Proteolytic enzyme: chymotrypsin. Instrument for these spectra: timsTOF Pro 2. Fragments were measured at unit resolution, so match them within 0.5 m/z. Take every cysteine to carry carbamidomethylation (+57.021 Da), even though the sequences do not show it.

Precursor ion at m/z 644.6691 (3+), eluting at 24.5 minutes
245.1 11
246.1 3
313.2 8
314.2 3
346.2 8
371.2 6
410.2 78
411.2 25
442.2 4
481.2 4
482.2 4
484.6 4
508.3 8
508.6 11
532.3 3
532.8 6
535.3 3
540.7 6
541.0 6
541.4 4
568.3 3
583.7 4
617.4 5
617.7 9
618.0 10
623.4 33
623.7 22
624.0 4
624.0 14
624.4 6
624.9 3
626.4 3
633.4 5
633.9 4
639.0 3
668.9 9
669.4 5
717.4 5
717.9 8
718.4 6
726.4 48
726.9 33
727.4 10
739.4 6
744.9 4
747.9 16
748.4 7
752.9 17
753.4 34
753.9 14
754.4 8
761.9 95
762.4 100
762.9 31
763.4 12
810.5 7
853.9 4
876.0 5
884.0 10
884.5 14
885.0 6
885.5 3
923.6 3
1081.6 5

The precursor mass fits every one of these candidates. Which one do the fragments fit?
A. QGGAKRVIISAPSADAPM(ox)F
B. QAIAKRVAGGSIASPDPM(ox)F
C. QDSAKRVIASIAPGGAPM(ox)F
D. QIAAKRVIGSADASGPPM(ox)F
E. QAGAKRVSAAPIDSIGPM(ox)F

A
Matching the b and y ions to the spectrum gives 15 for A, 6 for B, 10 for C, 6 for D and 6 for E.

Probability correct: 99%
Peaks accounted for: {"313.2": "y2", "410.2": "y3", "411.2": "y3 13C", "442.2": "b5", "481.2": "y4", "508.6": "b16^3", "541.4": "b11^2", "633.4": "b13^2", "668.9": "b14^2", "726.4": "b15^2", "752.9": "b16-H2O^2", "761.9": "b16^2", "884.0": "b18^2", "923.6": "b9", "1081.6": "b11"}